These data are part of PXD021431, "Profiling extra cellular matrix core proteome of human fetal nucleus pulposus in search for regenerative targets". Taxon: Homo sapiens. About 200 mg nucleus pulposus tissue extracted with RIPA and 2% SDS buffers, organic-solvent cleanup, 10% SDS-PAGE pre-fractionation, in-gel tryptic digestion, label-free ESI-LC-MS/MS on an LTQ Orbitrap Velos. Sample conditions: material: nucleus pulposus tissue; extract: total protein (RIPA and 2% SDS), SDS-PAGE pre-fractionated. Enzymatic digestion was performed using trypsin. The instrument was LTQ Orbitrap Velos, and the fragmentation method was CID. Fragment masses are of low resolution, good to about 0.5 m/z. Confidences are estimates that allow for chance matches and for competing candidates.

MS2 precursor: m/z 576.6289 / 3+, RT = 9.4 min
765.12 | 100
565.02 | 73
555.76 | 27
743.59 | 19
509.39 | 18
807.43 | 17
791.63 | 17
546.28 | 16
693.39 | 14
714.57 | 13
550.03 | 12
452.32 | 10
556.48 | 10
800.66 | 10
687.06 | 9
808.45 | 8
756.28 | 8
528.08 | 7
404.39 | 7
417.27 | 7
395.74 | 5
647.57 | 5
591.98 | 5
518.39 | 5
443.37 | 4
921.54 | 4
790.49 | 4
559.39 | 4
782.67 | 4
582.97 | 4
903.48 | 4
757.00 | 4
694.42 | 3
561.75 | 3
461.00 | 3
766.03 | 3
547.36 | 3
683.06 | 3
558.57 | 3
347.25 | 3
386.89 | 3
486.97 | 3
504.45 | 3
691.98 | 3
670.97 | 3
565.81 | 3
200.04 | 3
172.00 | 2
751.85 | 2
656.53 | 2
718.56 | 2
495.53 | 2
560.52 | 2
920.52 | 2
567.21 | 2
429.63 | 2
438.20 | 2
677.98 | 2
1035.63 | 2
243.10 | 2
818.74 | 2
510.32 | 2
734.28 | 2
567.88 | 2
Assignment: [+57.0215]-AATSRYTLNFEAAQK
Certainty: favoured, 80%
Also possible: anything else (outside chance, 20%)
Precursor neutral mass: 1726.865 Da
Explained peaks:
ion	m/z
b2	200.04
y6^2	347.25
y7^2	404.39
y4	417.27
b9-H2O^2	509.39
b9^2	518.39
y5	546.28
y5 13C	547.36
b10^2	591.98
b11^2	656.53
y11^2	670.97
b12^2	691.98
y6	693.39
y6 13C	694.42
y12^2	714.57
y13^2	765.12
b14^2 or y14-H2O^2	791.63
y14^2	800.66
y7	807.43
y8	920.52
b8	921.54
b9	1035.63